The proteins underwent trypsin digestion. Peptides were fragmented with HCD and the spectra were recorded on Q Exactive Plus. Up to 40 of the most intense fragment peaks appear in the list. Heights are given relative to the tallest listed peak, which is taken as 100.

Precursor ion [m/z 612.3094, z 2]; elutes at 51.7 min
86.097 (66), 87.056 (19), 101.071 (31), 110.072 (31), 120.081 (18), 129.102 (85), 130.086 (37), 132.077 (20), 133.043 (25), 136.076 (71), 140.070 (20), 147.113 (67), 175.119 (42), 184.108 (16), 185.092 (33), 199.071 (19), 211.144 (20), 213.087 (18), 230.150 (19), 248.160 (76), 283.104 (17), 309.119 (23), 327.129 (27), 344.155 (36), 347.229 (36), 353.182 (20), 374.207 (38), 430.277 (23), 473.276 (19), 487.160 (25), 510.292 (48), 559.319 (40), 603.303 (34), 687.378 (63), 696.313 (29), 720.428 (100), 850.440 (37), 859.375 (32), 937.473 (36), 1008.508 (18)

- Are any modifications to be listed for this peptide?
  Yes. Modification entry: carbamidomethylation on C4.

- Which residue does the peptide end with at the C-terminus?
  Lysine, i.e. K.

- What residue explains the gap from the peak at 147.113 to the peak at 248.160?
  Observed 101.047, residue mass 101.048, matched to threonine (T).

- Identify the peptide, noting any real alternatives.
  QTNC(cam)PLYVTK
Reliability: 99%

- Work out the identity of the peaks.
  imm(L/I) = 86.097 | imm(N) = 87.056 | a(1) = 101.071 | y(1)-H2O = 129.102 | y(1)-NH3 = 130.086 | imm(C(cam)) = 133.043 | imm(Y) = 136.076 | y(1) = 147.113 | int. PL = 211.144 | b(2)-NH3 = 213.087 | y(2)-H2O = 230.150 | y(2) = 248.160 | b(3)-NH3 = 327.129 | b(3) = 344.155 | y(3) = 347.229 | int. PLY = 374.207 | int. PLYV = 473.276 | b(4)-NH3 = 487.160 | y(4) = 510.292 | prec-H2O 2+ = 603.303 | b(6)-H2O = 696.313 | y(6) = 720.428 | b(7)-H2O = 859.375

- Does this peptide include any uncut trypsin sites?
  None were missed.

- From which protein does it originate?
  Dihydropyrimidinase-related protein 2 (Dpysl2, O08553), residues 245 to 254; the same sequence is also encoded elsewhere (other genes: 1).